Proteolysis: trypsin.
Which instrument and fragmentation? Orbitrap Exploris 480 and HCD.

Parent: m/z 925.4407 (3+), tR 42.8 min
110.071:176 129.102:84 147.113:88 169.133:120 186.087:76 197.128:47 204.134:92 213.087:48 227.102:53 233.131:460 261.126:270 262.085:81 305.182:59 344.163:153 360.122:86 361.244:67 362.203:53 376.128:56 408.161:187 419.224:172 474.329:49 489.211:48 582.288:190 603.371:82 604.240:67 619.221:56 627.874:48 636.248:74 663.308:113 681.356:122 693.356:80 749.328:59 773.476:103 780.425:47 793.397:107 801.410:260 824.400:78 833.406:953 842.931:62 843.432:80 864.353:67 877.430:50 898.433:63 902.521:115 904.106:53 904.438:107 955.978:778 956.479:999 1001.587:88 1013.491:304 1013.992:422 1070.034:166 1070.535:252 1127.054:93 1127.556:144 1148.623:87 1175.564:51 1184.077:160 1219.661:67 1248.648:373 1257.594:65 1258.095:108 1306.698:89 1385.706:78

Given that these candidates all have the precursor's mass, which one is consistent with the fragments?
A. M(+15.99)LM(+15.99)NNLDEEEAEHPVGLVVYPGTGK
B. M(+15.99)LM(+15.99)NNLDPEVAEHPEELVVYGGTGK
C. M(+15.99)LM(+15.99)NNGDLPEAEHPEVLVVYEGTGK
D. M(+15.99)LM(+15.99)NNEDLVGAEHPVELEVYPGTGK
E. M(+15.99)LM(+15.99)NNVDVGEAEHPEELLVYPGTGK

M(+15.99)LM(+15.99)NNLDPEVAEHPEELVVYGGTGK, listed as B. The counts of b and y ions that match are 15 for A, 24 for B, 11 for C, 11 for D and 11 for E.

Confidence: 0.99
Interpreted peaks: immonium H (110.071) | y1-H2O (129.102) | y1 (147.113) | b2-CH4SO (197.128) | y2 (204.134) | internal DP (213.087) | internal PE (227.102) | a2 (233.131) | b2 (261.126) | internal M(+15.99)N (262.085) | y3 (305.182) | b3-CH4SO (344.163) | y4 (362.203) | internal M(+15.99)NN (376.128) | b3 (408.161) | y5 (419.224) | internal LM(+15.99)NN (489.211) | y6 (582.288) | b5-NH3 (619.221) | b5 (636.248) | internal PEVAEH (663.308) | y7 (681.356) | y13 2+ (693.356) | b6 (749.328) | y8 (780.425) | y15 2+ (793.397) | y16 2+ (842.931) | y16 2+ 13C (843.432) | b7 (864.353) | precursor-CH4SO 3+ (904.106) | precursor-CH4SO 3+ 13C (904.438) | y18 2+ (955.978) | y18 2+ 13C (956.479) | y19 2+ (1013.491) | y19 2+ 13C (1013.992) | y20 2+ (1070.034) | y20 2+ 13C (1070.535) | y21 2+ (1127.054) | y21 2+ 13C (1127.556) | y22-NH3 2+ (1175.564) | y22 2+ (1184.077) | y12 (1248.648) | y23 2+ (1257.594) | y23 2+ 13C (1258.095) | y13 (1385.706)